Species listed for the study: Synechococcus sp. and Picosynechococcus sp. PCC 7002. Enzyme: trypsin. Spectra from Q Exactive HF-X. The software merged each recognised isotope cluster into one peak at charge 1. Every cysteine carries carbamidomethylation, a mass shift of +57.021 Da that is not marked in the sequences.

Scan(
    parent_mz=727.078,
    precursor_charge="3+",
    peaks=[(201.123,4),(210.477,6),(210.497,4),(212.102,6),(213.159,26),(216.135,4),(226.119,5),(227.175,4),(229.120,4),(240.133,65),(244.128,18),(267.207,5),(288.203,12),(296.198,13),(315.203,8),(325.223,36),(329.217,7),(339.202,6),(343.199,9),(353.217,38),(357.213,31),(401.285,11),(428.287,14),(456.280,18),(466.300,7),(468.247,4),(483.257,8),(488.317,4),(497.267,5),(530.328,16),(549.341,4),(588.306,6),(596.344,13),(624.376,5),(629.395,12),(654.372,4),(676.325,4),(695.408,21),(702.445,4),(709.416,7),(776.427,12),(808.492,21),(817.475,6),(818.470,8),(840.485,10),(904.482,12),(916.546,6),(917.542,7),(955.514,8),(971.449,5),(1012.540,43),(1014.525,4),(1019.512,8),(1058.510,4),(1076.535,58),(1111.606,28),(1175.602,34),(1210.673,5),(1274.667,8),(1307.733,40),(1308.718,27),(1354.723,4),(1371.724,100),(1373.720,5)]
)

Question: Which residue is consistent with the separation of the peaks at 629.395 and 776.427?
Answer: The match is methionine (M) with oxidation: gap 147.032, residue mass 147.035.

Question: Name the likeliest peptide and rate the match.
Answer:
1. IVSGVPAAIPVVGDQM[Oxidation]VELLR	high

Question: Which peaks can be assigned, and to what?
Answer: 201.12 -> VE-CO internal | 213.16 -> b2 | 226.12 -> VSG-H2O internal | 227.18 -> LL internal | 229.12 -> VE internal | 240.13 -> PAA internal | 244.13 -> VSG internal | 288.20 -> y2 | 296.20 -> PVV internal | 315.20 -> y5 2+ | 329.22 -> a4 | 339.20 -> b4-H2O | 343.20 -> VSGV internal | 353.22 -> PAAI internal | 357.21 -> b4 | 401.29 -> y3 | 428.29 -> a5 | 456.28 -> b5 | 468.25 -> PVVGD internal | 530.33 -> y4 | 549.34 -> PAAIPV internal | 588.31 -> y10 2+ | 624.38 -> b7 | 629.40 -> y5 | 695.41 -> b8 | 776.43 -> y6 | 808.49 -> b9 | 840.49 -> y7-CH4SO | 904.48 -> y7 | 955.51 -> y8-CH4SO | 1012.54 -> y9-CH4SO | 1019.51 -> y8 | 1058.51 -> y9-H2O | 1076.54 -> y9 | 1111.61 -> y10-CH4SO | 1175.60 -> y10 | 1210.67 -> y11-CH4SO | 1274.67 -> y11 | 1307.73 -> y12-CH4SO | 1371.72 -> y12